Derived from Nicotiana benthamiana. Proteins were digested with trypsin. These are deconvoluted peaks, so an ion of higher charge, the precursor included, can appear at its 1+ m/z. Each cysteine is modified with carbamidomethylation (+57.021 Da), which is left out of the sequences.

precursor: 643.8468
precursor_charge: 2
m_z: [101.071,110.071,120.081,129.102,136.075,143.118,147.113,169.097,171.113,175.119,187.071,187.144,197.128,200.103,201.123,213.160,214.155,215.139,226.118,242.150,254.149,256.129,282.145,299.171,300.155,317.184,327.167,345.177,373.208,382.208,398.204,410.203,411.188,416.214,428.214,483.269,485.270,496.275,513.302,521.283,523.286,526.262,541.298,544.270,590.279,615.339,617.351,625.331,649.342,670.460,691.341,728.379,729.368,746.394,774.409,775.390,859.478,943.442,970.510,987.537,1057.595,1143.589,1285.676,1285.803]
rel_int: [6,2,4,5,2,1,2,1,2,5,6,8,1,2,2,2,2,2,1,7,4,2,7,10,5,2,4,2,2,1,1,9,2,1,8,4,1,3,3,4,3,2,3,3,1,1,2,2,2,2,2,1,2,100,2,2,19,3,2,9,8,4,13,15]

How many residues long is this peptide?
The peptide has 12 residues.

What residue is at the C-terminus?
Arginine, R.

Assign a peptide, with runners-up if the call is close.
EGLQLPQGFAAR (prob. 99%)

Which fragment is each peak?
101.071: Imm-Q | 120.081: Imm-F | 143.118: internal-GL-CO | 171.113: internal-GL | 175.119: y1 | 187.071: b2 | 214.155: internal-LQ-CO | 226.118: internal-PQ | 242.150: internal-LQ | 282.145: b3-H2O | 299.171: internal-GLQ | 300.155: b3 | 410.203: b4-H2O | 411.188: b4-NH3 | 428.214: b4 | 513.302: a5 | 521.283: y5 | 523.286: b5-H2O | 541.298: b5 | 649.342: y6 | 729.368: y7-NH3 | 746.394: y7 | 859.478: y8 | 987.537: y9

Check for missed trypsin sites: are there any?
None.